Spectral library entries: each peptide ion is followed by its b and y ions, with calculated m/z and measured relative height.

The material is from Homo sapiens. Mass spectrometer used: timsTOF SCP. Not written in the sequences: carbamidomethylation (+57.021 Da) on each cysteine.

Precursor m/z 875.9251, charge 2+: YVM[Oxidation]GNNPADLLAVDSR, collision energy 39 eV
262.1510 -> I=50 = y2
263.1390 -> I=38 = b2
377.1779 -> I=49 = y3
410.1744 -> I=58 = b3
467.1959 -> I=17 = b4
476.2463 -> I=26 = y4
547.2834 -> I=100 = y5
581.2388 -> I=56 = b5
660.3675 -> I=41 = y6
695.2817 -> I=46 = b6
773.4516 -> I=38 = y7
792.3345 -> I=26 = b7
888.4785 -> I=54 = y8
959.5156 -> I=24 = y9
978.3986 -> I=24 = b9
1056.5684 -> I=60 = y10
1091.4827 -> I=17 = b10
1170.6113 -> I=35 = y11
1204.5667 -> I=12 = b11
1275.6038 -> I=31 = b12
1341.6757 -> I=29 = y13
1374.6722 -> I=7 = b13
1489.6991 -> I=9 = b14

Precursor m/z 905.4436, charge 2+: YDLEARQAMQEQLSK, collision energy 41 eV
279.0975 -> I=43 = b2
475.2875 -> I=55 = y4
521.2242 -> I=73 = b4
604.3301 -> I=60 = y5
732.3887 -> I=100 = y6
934.4662 -> I=27 = y8
947.4581 -> I=43 = b8

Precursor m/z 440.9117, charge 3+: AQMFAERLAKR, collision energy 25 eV
422.2616 -> I=100 = y7^2+
495.7958 -> I=87 = y8^2+
561.3160 -> I=98 = y9^2+
625.3453 -> I=96 = y10^2+
843.5159 -> I=57 = y7

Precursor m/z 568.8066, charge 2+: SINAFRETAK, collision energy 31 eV
218.1499 -> I=66 = y2
315.1663 -> I=23 = b3
386.2034 -> I=46 = b4
448.2402 -> I=56 = y4
604.3413 -> I=27 = y5
751.4097 -> I=35 = y6
818.4155 -> I=21 = b7
822.4468 -> I=41 = y7
919.4632 -> I=9 = b8
936.4897 -> I=100 = y8
990.5003 -> I=34 = b9

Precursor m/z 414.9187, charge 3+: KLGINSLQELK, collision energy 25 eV
260.1969 -> I=74 = y2
389.2395 -> I=64 = y3
517.2980 -> I=100 = y4
613.3668 -> I=29 = b6
630.3821 -> I=40 = y5
717.4141 -> I=49 = y6
726.4509 -> I=77 = b7

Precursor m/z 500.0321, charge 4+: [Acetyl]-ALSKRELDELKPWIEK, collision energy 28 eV
299.6872 -> I=7 = b5^2+
336.6894 -> I=100 = y5^2+
389.2395 -> I=38 = y3
400.7369 -> I=76 = y6^2+
478.2640 -> I=98 = b8^2+
575.3188 -> I=44 = y4
635.8557 -> I=93 = y10^2+
672.3715 -> I=15 = y5
913.5505 -> I=23 = y7
1042.5931 -> I=16 = y8

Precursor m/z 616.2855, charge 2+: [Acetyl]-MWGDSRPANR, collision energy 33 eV
289.1619 -> I=86 = y2
360.1376 -> I=83 = b2
457.2518 -> I=100 = y4
619.2181 -> I=34 = b5
700.3849 -> I=47 = y6
775.3192 -> I=59 = b6
943.4091 -> I=61 = b8
1057.4520 -> I=44 = b9

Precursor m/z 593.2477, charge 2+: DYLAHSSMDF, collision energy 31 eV
279.0975 -> I=38 = b2
281.1132 -> I=78 = y2
392.1816 -> I=83 = b3
463.2187 -> I=38 = b4
600.2776 -> I=65 = b5
687.3097 -> I=67 = b6
723.2767 -> I=96 = y6
774.3417 -> I=72 = b7
794.3138 -> I=100 = y7
905.3822 -> I=55 = b8
907.3978 -> I=48 = y8
1020.4091 -> I=8 = b9

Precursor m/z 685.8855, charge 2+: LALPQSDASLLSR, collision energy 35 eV
488.3191 -> I=99 = y4
646.3882 -> I=59 = y6
761.4152 -> I=100 = y7
848.4472 -> I=26 = y8
1073.5586 -> I=50 = y10

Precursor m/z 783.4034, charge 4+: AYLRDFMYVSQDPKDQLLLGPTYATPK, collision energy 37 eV
244.1656 -> I=36 = y2
345.2133 -> I=52 = y3
389.2107 -> I=81 = y7^2+
416.2504 -> I=26 = y4
417.7214 -> I=93 = y8^2+
474.2635 -> I=48 = y9^2+
530.8055 -> I=100 = y10^2+
579.3137 -> I=12 = y5
619.3198 -> I=25 = b5
680.3614 -> I=54 = y6
766.3882 -> I=46 = b6
777.4141 -> I=72 = y7
821.4642 -> I=48 = y15^2+
834.4356 -> I=41 = y8
857.9165 -> I=35 = b14^2+
897.4287 -> I=37 = b7
915.4300 -> I=37 = b15^2+
943.0069 -> I=33 = y17^2+
947.5197 -> I=47 = y9
979.4593 -> I=48 = b16^2+
1036.0013 -> I=61 = b17^2+
1060.4921 -> I=30 = b8
1092.5433 -> I=50 = b18^2+
1159.5604 -> I=59 = b9
1489.6780 -> I=6 = b12

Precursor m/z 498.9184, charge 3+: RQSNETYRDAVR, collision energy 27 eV
460.2514 -> I=41 = y4
486.2419 -> I=32 = b4
518.2520 -> I=80 = b8^2+
575.7654 -> I=50 = b9^2+
611.2840 -> I=65 = b10^2+
615.2845 -> I=69 = b5
660.8182 -> I=100 = b11^2+
669.8235 -> I=23 = y11^2+
716.3322 -> I=55 = b6

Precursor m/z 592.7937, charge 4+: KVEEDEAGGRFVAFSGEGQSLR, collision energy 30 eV
357.2133 -> I=34 = b3
373.6932 -> I=36 = y7^2+
375.2350 -> I=47 = y3
401.1849 -> I=71 = b7^2+
486.2558 -> I=40 = b4
503.2936 -> I=44 = y4
526.2620 -> I=39 = y10^2+
536.2569 -> I=51 = b10^2+
560.3151 -> I=100 = y5
601.2828 -> I=25 = b5
609.7911 -> I=52 = b11^2+
659.3253 -> I=30 = b12^2+
689.3577 -> I=25 = y6
694.8439 -> I=91 = b13^2+
730.3254 -> I=33 = b6
746.3792 -> I=41 = y7
755.8917 -> I=37 = y14^2+
768.3781 -> I=74 = b14^2+
784.4024 -> I=10 = y15^2+
801.3625 -> I=20 = b7
811.8941 -> I=36 = b15^2+
819.9210 -> I=34 = y16^2+
833.4112 -> I=27 = y8
840.4048 -> I=52 = b16^2+
858.3840 -> I=20 = b8
884.4423 -> I=40 = y17^2+
1051.5167 -> I=28 = y10

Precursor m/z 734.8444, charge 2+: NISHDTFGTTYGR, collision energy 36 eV
228.1343 -> I=40 = b2
395.2037 -> I=60 = y3
452.2252 -> I=84 = b4
496.2514 -> I=38 = y4
567.2521 -> I=83 = b5
597.2991 -> I=44 = y5
654.3206 -> I=30 = y6
668.2998 -> I=7 = b6
801.3890 -> I=36 = y7
815.3682 -> I=19 = b7
872.3897 -> I=34 = b8
902.4366 -> I=31 = y8
973.4374 -> I=36 = b9
1017.4636 -> I=100 = y9
1074.4851 -> I=7 = b10
1154.5225 -> I=42 = y10
1241.5546 -> I=41 = y11

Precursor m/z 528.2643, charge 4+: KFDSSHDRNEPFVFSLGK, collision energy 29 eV
276.1707 -> I=86 = b2
317.2183 -> I=60 = y3
404.2504 -> I=77 = y4
544.2494 -> I=38 = b9^2+
551.3188 -> I=72 = y5
569.3006 -> I=53 = y10^2+
608.7707 -> I=89 = b10^2+
650.3872 -> I=7 = y6
657.2971 -> I=82 = b11^2+
702.3206 -> I=52 = b6
730.8313 -> I=74 = b12^2+
780.3655 -> I=100 = b13^2+
894.5084 -> I=49 = y8